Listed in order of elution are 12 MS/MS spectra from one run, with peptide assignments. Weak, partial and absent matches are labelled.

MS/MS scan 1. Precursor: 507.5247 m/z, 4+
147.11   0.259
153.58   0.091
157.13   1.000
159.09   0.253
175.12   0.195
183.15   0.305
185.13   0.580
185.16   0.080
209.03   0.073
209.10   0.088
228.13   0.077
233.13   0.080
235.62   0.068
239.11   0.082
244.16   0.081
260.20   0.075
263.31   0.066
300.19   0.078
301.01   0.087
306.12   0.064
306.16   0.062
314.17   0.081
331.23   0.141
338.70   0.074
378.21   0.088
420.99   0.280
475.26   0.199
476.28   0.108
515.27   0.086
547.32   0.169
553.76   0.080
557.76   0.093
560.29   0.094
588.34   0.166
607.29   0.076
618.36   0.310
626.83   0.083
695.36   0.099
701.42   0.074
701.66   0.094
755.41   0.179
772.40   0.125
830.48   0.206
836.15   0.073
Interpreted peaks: 147.11 [y1], 260.20 [y2], 331.23 [y3], 244.16 [y5++], 626.83 [y12++], 695.36 [y13++], 772.40 [y15++], 515.27 [y15+++], 185.13 [b2], 157.13 [a2], 228.13 [internal-GVA]
Sequence: ALALNPGHADTHNNLGVALK at M+1 (probable)
Bond coverage: 8 of 19 | Species: Nitrospira moscoviensis | Precursor neutral mass: 2026.070 Da (M+1 peak)

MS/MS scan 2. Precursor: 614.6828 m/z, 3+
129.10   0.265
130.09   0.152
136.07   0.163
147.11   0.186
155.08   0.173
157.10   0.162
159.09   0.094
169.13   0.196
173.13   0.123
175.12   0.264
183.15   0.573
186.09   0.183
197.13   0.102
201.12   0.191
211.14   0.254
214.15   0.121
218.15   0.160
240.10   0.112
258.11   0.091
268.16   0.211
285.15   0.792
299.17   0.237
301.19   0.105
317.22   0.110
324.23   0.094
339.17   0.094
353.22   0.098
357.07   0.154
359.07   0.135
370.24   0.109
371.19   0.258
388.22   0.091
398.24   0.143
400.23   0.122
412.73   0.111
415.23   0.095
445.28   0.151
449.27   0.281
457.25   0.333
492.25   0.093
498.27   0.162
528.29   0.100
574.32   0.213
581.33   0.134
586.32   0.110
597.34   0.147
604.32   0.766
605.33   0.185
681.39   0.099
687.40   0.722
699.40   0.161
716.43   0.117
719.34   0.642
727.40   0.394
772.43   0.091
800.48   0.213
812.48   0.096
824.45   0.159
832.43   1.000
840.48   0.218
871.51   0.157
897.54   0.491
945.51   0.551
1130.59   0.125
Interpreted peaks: 147.11 [y1], 218.15 [y2], 317.22 [y3], 445.28 [y4], 574.32 [y5], 687.40 [y6], 800.48 [y7], 897.54 [y8], 449.27 [y8++], 201.12 [b2], 604.32 [b5], 719.34 [b6], 832.43 [b7], 945.51 [b8], 129.10 [y1-H2O], 130.09 [y1-NH3], 173.13 [a2], 183.15 [internal-LP-CO], 211.14 [internal-LP], 240.10 [internal-EQ-H2O], 258.11 [internal-EQ], 299.17 [internal-QVA], 324.23 [internal-LLP], 371.19 [internal-LEQ], 581.33 [internal-PILEQ]
Sequence: ISSMK(+57.02)DLLPILEQVAK (possible); alternatively ISSM(+57.02)KDLLPILEQVAK (unlikely); alternatively ISSMKD(+57.02)LLPILEQVAK (unlikely)
The fragments leave the site open.
Precursor neutral mass: 1841.027 Da

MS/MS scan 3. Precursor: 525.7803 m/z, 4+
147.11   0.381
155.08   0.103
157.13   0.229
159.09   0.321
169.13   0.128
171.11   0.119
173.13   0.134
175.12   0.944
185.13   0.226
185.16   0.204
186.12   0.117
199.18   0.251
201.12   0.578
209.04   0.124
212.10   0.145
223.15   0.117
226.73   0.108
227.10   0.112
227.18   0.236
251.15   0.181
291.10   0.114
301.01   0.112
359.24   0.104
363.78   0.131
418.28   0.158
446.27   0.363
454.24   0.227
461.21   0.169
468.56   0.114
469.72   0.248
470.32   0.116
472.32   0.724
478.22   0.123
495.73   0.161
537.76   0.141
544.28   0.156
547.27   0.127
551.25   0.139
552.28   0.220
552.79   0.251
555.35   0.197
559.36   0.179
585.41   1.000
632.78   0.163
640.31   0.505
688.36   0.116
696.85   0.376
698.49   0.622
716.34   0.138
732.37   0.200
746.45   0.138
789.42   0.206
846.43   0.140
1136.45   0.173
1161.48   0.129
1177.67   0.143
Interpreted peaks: 175.12 [y1], 359.24 [y3], 472.32 [y4], 585.41 [y5], 698.49 [y6], 418.28 [y7++], 469.72 [b9++], 551.25 [b10++], 632.78 [b11++], 227.10 [b2-NH3], 461.21 [b9-NH3++]
Sequence: KDSGLAHNDYYHLILLAR at M+1 (probable)
Bond coverage: 8 of 17 | Species: Nitrospira moscoviensis | Precursor neutral mass: 2099.092 Da (M+1 peak)

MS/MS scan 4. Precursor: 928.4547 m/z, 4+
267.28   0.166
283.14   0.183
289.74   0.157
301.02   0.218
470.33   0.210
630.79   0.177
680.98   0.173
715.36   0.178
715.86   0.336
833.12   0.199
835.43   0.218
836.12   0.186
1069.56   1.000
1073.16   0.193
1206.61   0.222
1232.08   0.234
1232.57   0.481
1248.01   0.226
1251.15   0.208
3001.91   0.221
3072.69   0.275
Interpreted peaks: 1069.56 [y9], 1206.61 [y10], 1232.08 [y23++], 835.43 [b8]
Sequence: ELGAHVEVIGNKPDGMNINAGC(+57.02)GAVHPEQLQEAVR at M+1 (unlikely); alternatively ELGAHVEVIGNKPDGMN(+0.98)INAGC(+57.02)GAVHPEQLQEAVR (unlikely); alternatively ELGAHVEVIGNKPDGMNIN(+0.98)AGC(+57.02)GAVHPEQLQEAVR (unlikely)
Either deamidation, or the instrument picked a heavier isotope.
Precursor neutral mass: 3709.790 Da (M+1 peak)

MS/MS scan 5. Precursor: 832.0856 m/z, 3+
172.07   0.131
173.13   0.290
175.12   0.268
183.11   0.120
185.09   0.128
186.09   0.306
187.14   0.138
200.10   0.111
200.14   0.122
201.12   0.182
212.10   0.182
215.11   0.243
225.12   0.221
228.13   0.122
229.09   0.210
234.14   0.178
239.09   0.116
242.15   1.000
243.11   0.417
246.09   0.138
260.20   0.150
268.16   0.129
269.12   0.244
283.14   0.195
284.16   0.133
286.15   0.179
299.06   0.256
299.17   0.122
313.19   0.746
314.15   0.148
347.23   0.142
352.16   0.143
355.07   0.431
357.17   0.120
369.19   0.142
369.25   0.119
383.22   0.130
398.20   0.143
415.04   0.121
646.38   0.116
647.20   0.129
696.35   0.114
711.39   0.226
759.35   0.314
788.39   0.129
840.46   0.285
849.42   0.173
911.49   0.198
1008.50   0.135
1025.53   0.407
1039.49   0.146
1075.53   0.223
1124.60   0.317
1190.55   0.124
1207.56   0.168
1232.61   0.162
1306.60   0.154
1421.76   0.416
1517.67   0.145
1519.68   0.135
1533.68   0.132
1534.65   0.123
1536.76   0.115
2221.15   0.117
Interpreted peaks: 234.14 [y2], 347.23 [y3], 646.38 [y6], 840.46 [y8], 911.49 [y9], 1025.53 [y10], 1124.60 [y11], 1421.76 [y14], 711.39 [y14++], 242.15 [b2], 313.19 [b3], 1008.50 [y10-NH3], 225.12 [b2-NH3], 243.11 [internal-NAG], 246.09 [internal-GGM]
Sequence: LQALNGDGGMDPSLVNAGHALDLSK at M+1 (likely); alternatively LQALN(+0.98)GDGGMDPSLVNAGHALDLSK (unlikely)
Either deamidation, or the instrument picked a heavier isotope.
Species: Nitrospira moscoviensis | Precursor neutral mass: 2493.235 Da (M+1 peak)

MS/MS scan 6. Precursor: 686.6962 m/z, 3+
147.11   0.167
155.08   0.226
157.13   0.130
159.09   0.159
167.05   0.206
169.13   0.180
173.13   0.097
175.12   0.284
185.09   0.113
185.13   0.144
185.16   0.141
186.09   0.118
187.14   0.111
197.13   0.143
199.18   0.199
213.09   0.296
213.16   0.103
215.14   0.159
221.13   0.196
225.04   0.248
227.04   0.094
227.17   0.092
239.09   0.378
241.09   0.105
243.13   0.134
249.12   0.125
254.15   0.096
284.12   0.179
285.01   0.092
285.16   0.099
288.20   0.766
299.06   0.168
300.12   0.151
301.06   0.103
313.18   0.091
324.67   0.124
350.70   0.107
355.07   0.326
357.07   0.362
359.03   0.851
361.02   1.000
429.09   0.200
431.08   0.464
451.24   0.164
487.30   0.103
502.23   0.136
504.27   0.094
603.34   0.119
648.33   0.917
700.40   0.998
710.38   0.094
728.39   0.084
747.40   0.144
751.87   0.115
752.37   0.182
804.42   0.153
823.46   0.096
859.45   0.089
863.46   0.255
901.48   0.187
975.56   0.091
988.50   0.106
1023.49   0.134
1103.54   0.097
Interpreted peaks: 175.12 [y1], 288.20 [y2], 504.27 [y4], 603.34 [y5], 700.40 [y6], 350.70 [y6++], 863.46 [y7], 1023.49 [y8]
Sequence: MKVIEIAFTC(+57.02)YPVTDLR at M+2 (probable)
Bond coverage: 7 of 16 | Species: Nitrospira moscoviensis | Precursor neutral mass: 2057.067 Da (M+2 peak)

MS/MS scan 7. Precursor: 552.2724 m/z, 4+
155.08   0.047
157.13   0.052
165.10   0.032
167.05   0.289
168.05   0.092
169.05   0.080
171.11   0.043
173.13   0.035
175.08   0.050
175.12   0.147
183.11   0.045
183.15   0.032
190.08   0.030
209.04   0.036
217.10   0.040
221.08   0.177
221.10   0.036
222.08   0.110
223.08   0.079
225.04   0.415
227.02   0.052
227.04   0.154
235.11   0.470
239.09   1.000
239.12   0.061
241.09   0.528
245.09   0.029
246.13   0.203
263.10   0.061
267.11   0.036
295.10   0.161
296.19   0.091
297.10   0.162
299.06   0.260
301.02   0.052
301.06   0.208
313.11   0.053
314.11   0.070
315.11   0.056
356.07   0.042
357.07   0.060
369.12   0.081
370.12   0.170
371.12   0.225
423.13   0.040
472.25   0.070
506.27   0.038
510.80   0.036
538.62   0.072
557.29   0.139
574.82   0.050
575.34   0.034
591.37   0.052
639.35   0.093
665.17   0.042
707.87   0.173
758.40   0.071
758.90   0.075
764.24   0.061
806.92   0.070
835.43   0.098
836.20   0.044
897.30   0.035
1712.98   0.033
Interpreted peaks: 175.12 [y1], 591.37 [y4], 296.19 [y4++], 574.82 [y9++], 639.35 [y10++], 707.87 [y11++], 472.25 [y11+++], 758.40 [y12++], 806.92 [y13++], 835.43 [y14++], 557.29 [y14+++], 263.10 [b2], 423.13 [b3], 245.09 [b2-H2O], 235.11 [a2], 758.90 [y12++ isotope]
Sequence: DFC(+57.02)LGPTHEEVITDLFRR at M+1 (confident)
Bond coverage: 10 of 17 | Species: Nitrospira moscoviensis | Precursor neutral mass: 2205.060 Da (M+1 peak)

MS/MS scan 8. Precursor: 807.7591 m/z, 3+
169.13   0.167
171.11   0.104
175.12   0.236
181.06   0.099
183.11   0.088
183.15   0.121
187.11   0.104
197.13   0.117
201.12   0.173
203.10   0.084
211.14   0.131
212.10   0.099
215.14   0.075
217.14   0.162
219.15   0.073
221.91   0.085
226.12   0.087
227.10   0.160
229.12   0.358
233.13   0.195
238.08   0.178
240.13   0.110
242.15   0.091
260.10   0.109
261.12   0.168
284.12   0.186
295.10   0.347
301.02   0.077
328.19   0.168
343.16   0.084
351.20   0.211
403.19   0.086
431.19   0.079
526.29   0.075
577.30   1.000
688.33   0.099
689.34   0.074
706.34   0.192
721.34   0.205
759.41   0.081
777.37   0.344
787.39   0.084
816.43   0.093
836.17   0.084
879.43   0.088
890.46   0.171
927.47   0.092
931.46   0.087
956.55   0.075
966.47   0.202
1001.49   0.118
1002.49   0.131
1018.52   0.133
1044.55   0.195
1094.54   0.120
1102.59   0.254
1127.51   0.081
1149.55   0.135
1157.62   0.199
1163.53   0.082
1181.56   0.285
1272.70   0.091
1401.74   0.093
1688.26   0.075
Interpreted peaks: 351.20 [y3], 577.30 [y5], 706.34 [y6], 777.37 [y7], 890.46 [y8], 1018.52 [y9], 1149.55 [y10], 229.12 [b2], 328.19 [b3], 931.46 [b10], 1044.55 [b11], 1157.62 [b12], 1401.74 [b14], 688.33 [y6-H2O], 1001.49 [y9-NH3], 201.12 [a2], 212.10 [internal-GGP], 284.12 [internal-PEG], 343.16 [internal-DVAG], 1002.49 [y9-NH3 isotope]
Sequence: LDVAGGPPHSLILMQLAEPEGFK at M+2 (confident)
Bond coverage: 12 of 22 | Species: Nitrospira moscoviensis | Precursor neutral mass: 2420.255 Da (M+2 peak)

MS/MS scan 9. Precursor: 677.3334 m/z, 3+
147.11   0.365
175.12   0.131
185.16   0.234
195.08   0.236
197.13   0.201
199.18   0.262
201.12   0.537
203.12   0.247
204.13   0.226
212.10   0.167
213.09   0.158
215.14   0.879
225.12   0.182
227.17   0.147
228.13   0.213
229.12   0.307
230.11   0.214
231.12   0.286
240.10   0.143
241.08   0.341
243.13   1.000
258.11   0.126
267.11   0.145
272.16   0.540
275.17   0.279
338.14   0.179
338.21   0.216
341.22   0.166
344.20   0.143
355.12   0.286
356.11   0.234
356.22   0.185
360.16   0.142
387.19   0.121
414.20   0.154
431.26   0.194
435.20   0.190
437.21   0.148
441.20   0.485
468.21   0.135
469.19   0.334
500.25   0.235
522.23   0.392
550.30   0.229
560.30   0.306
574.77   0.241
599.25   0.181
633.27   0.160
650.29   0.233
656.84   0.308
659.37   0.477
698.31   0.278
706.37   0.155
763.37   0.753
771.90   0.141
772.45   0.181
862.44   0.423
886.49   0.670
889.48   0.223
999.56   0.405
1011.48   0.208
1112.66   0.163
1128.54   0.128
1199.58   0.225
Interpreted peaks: 147.11 [y1], 204.13 [y2], 275.17 [y3], 435.20 [y4], 522.23 [y5], 650.29 [y6], 763.37 [y7], 862.44 [y8], 500.25 [y9++], 1128.54 [y10], 1199.58 [y11], 656.84 [y12++], 706.37 [y13++], 258.11 [b2], 633.27 [y6-NH3], 240.10 [b2-H2O], 241.08 [b2-NH3], 355.12 [b3-H2O], 356.11 [b3-NH3], 468.21 [b4-H2O], 469.19 [b4-NH3], 599.25 [b5-H2O], 698.31 [b6-H2O], 1011.48 [b9-H2O], 574.77 [b10-H2O++], 230.11 [a2], 338.14 [internal-AEH], 341.22 [internal-VLQ], 344.20 [internal-IMV], 360.16 [internal-DIM], 437.21 [internal-AEHV]
Sequence: QEDIMVIAEHVLQSC(+57.02)AGK at M+2 (confident)
Bond coverage: 14 of 17 | Species: Nitrospira moscoviensis | Precursor neutral mass: 2028.978 Da (M+2 peak)

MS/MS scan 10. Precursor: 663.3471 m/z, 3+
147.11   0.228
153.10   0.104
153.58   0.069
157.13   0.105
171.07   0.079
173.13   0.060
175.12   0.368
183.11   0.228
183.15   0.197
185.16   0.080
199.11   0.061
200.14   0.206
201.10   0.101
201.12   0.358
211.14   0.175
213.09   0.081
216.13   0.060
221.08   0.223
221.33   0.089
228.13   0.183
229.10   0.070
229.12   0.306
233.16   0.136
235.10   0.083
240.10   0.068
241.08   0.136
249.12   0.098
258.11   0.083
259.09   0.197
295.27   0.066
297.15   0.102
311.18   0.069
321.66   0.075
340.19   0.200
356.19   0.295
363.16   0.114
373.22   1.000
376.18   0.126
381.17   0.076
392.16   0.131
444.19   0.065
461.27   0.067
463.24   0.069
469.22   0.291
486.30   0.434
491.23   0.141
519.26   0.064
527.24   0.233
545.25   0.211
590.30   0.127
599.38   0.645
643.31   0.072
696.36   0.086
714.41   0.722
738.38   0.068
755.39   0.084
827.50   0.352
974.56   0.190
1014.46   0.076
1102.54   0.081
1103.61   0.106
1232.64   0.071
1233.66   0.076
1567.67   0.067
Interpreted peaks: 175.12 [y1], 373.22 [y3], 486.30 [y4], 599.38 [y5], 714.41 [y6], 827.50 [y7], 974.56 [y8], 1103.61 [y9], 1232.64 [y10], 228.13 [b2], 545.25 [b5], 755.39 [b7], 356.19 [y3-NH3], 297.15 [b3-H2O], 527.24 [b5-H2O], 200.14 [a2], 183.15 [internal-PL-CO], 199.11 [internal-PT], 201.12 [internal-LD-CO], 211.14 [internal-PL], 229.12 [internal-LD], 241.08 [internal-EE-H2O], 259.09 [internal-EE], 340.19 [internal-EPL], 376.18 [internal-FLD]
Sequence: QVSTEPLEEFLDLLPTR at M+1 (confident)
Bond coverage: 11 of 16 | Species: Nitrospira moscoviensis | Precursor neutral mass: 1987.019 Da (M+1 peak)

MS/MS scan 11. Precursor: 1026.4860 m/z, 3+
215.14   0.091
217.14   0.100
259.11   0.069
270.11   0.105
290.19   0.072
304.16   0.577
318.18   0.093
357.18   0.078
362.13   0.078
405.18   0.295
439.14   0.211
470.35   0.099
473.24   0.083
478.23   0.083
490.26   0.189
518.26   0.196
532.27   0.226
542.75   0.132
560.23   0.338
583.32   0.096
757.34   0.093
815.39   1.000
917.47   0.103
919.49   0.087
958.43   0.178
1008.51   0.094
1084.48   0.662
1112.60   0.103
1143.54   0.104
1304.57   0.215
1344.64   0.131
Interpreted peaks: 304.16 [y2], 532.27 [y4], 1084.48 [y10], 542.75 [y10++], 1304.57 [y12], 405.18 [b4], 518.26 [b5], 815.39 [b8], 1344.64 [b13], 490.26 [a5], 270.11 [internal-PGD], 318.18 [internal-FGI], 560.23 [internal-PAEFD]
Sequence: AEFGIPAEFDPVAMIAIGYPGDPADLDER at M+1 (probable)
Bond coverage: 8 of 28 | Species: Nitrospira moscoviensis | Precursor neutral mass: 3076.436 Da (M+1 peak)

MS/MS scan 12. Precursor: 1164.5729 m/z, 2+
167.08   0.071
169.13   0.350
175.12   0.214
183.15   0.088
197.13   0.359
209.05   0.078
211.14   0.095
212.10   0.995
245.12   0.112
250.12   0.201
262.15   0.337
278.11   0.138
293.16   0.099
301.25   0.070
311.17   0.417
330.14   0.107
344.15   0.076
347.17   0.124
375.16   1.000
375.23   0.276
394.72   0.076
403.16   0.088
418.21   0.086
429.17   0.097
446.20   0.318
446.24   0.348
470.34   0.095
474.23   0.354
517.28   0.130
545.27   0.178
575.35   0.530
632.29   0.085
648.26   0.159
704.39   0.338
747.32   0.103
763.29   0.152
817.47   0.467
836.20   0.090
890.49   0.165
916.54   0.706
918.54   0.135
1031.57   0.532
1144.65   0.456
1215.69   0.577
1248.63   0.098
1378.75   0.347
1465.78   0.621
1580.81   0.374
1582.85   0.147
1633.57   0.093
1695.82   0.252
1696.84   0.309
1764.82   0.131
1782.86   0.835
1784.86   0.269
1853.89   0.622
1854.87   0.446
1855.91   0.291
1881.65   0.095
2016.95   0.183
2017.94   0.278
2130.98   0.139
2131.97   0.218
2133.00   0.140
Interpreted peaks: 175.12 [y1], 262.15 [y2], 375.23 [y3], 575.35 [y5], 704.39 [y6], 817.47 [y7], 916.54 [y8], 1031.57 [y9], 1144.65 [y10], 1215.69 [y11], 1378.75 [y12], 1465.78 [y13], 1580.81 [y14], 1695.82 [y15], 1782.86 [y16], 1853.89 [y17], 2016.95 [y18], 2130.98 [y19], 197.13 [b2], 311.17 [b3], 474.23 [b4], 545.27 [b5], 632.29 [b6], 747.32 [b7], 245.12 [y2-NH3], 293.16 [b3-H2O], 169.13 [a2], 517.28 [a5], 212.10 [internal-PN], 250.12 [internal-NY-CO], 278.11 [internal-NY], 375.16 [internal-PNY], 446.20 [internal-PNYA], 648.26 [internal-PNYASD], 2017.94 [y18 isotope], 2131.97 [y19 isotope]
Sequence: VPNYASDDSYALDVLESILSR at M+1 (confident)
Bond coverage: 18 of 20 | Species: Nitrospira moscoviensis | Precursor neutral mass: 2327.131 Da (M+1 peak)

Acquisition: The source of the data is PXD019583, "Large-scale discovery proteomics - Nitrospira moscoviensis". Organism: Nitrospira moscoviensis. Sample details: run type: fraction series; strain: M-1; genome: NZ_CP011801.1; material: cells; medium: NOB mineral salts medium with nitrite; setting: membrane bioreactor, steady state; extract: soluble protein fraction, high pH reversed-phase fractionated; fraction: high pH fraction 6. The peptides come from proteins digested with trypsin. Spectra were acquired on Q Exactive.